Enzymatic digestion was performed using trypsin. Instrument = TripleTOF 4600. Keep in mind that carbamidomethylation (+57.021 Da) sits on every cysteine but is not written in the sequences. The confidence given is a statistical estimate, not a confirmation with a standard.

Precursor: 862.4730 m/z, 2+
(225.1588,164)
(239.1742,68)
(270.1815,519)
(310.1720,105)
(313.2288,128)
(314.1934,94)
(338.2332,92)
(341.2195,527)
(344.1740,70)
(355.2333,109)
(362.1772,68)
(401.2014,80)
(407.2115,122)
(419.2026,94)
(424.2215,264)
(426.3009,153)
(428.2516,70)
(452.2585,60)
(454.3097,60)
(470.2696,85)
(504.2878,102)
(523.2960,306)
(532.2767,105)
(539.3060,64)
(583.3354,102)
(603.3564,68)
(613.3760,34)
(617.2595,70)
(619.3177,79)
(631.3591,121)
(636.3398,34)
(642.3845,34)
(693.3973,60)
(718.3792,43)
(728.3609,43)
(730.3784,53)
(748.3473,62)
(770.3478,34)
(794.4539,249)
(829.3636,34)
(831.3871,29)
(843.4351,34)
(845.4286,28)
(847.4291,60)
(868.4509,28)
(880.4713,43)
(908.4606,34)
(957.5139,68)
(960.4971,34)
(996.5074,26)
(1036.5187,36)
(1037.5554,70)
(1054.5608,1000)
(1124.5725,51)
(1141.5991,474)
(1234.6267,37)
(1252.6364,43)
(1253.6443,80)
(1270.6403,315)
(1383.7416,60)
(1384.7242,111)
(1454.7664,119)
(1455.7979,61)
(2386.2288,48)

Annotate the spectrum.
310.1720 [y2 +YK], 424.2215 [y3 +N], 523.2960 [y4 +V], 693.3973 [y6 +GI], 794.4539 [y7 +T], 957.5139 [y8 +Y], 1054.5608 [y9 +P], 1141.5991 [y10 +S], 1270.6403 [y11 +E], 1383.7416 [y12 +L], 1454.7664 [y13 +A], 270.1815 [b3 +GVL], 341.2195 [b4 +A], 454.3097 [b5 +L], 583.3354 [b6 +E], 1037.5554 [y9-NH3], 1124.5725 [y10-NH3], 1252.6364 [y11-H2O], 532.2767 [internal PYTGI]

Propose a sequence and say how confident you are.
GVLALESPYTGIVNYK
Certainty: very high, 99%

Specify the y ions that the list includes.
y2, y3, y4, y6, y7, y8, y9, y10, y11, y12 and y13.

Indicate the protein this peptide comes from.
L-2-hydroxyglutarate dehydrogenase, mitochondrial (XELAEV_18039619mg, A0A974C7W8), residues 172 to 187.